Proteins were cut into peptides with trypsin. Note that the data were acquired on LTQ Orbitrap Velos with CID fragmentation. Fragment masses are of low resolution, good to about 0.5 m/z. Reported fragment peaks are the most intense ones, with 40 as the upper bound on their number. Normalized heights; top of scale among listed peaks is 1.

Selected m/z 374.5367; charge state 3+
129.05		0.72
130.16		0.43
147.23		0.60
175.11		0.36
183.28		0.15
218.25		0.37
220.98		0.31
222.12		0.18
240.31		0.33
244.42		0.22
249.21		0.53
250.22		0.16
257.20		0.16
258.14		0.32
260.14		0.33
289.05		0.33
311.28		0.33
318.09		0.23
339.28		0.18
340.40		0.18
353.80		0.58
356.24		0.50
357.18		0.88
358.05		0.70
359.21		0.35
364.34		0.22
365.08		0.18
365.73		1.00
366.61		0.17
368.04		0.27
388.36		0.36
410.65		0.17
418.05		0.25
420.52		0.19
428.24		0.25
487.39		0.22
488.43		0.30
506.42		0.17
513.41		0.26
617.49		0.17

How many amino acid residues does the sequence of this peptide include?
Number of residues: 9.

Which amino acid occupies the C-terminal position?
Lysine [K].

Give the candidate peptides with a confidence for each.
  QDRSFDILK | fairly confident, 95%

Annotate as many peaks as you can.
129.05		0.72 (unassigned)
130.16		0.43 (unassigned)
147.23		0.60 (y1)
175.11		0.36 (unassigned)
183.28		0.15 (unassigned)
218.25		0.37 (unassigned)
220.98		0.31 (unassigned)
222.12		0.18 (unassigned)
240.31		0.33 (unassigned)
244.42		0.22 (unassigned)
249.21		0.53 (unassigned)
250.22		0.16 (unassigned)
257.20		0.16 (unassigned)
258.14		0.32 (unassigned)
260.14		0.33 (y2)
289.05		0.33 (unassigned)
311.28		0.33 (unassigned)
318.09		0.23 (b5++ or y5++)
339.28		0.18 (unassigned)
340.40		0.18 (unassigned)
353.80		0.58 (unassigned)
356.24		0.50 (unassigned)
357.18		0.88 (unassigned)
358.05		0.70 (unassigned)
359.21		0.35 (unassigned)
364.34		0.22 (unassigned)
365.08		0.18 (unassigned)
365.73		1.00 (unassigned)
366.61		0.17 (unassigned)
368.04		0.27 (unassigned)
388.36		0.36 (unassigned)
410.65		0.17 (unassigned)
418.05		0.25 (unassigned)
420.52		0.19 (unassigned)
428.24		0.25 (unassigned)
487.39		0.22 (b4)
488.43		0.30 (y4 or b8++)
506.42		0.17 (unassigned)
513.41		0.26 (unassigned)
617.49		0.17 (unassigned)

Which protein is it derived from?
Isoform 5 of Rho guanine nucleotide exchange factor 28 (ARHGEF28, Q8N1W1-5), residues 28 to 36.